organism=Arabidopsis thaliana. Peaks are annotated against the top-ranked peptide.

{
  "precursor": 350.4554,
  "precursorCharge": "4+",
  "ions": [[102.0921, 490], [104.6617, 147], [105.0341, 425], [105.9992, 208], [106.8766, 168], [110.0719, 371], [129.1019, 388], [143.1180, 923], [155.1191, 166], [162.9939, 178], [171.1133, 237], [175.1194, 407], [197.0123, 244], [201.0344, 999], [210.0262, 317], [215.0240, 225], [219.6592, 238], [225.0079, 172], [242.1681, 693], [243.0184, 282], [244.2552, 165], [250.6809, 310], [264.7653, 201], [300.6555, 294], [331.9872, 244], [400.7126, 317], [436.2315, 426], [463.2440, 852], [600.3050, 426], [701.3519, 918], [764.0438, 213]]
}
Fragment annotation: 110.0719 imm(H); 129.1019 b2^2+; 171.1133 b3-17^2+; 175.1194 y1; 300.6555 y4^2+; 400.7126 y6^2+; 436.2315 y7^2+; 463.2440 y3; 600.3050 y4; 701.3519 y5
Best hit: KKTAVAVTHC(cam)KR
Estimated confidence: 99%
PTMs: carbamidomethylation on C10
Molecular formula: C59H107N21O16S
Theoretical neutral mass: 1397.7925 Da
Mass error: -0.0 ppm
Matched intensity: 40%
Cleavages seen: 7 of 11
Precursor neutral mass: 1397.792 Da